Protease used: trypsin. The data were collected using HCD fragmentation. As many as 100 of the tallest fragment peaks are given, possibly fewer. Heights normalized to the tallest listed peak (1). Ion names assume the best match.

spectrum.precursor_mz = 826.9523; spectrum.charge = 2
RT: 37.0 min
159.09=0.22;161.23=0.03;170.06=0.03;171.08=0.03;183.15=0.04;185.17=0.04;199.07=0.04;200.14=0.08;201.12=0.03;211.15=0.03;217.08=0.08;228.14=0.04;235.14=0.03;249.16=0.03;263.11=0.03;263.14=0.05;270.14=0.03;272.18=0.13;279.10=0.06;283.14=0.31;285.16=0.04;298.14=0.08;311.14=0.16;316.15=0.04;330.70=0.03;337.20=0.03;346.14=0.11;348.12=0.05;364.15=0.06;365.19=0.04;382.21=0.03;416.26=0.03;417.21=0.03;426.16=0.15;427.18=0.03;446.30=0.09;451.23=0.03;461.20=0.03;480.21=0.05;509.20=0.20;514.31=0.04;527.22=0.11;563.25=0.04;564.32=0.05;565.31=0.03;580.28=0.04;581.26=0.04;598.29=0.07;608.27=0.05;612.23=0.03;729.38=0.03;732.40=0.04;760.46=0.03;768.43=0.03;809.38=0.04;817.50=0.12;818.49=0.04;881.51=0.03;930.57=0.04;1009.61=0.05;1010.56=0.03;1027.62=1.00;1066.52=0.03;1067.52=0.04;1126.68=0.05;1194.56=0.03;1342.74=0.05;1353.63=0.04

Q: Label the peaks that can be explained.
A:
y4 446.30
y7 +NSI 760.46
y9 +IG 930.57
y10 +P 1027.62
y10^2 514.31
y11 +V 1126.68
y13 +DT 1342.74
b2 +YF 311.14
b3 +D 426.16
b4 +T 527.22
y10-H2O 1009.61
b4-H2O 509.20
b5-H2O 608.27
a2 283.14
internal PI-CO 183.15
internal DT-H2O 199.07
internal TV 201.12
internal PI 211.15
internal DT 217.08
internal FD 263.11
internal IGN 285.16
internal DTV-H2O 298.14
internal DTV 316.15
internal FDT-H2O 346.14
internal FDT 364.15
internal PIGN 382.21

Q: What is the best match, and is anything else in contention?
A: YFDTVPIGNSISVLK
P(correct): 99%

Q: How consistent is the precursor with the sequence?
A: Compared with the calculated m/z (826.9483), the error amounts to +4.8 ppm.

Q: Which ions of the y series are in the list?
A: y4, y7, y9, y10, y11 and y13.

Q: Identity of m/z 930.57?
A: m/z 930.57: y9, the last 9 residues (IGNSISVLK), charge 1+.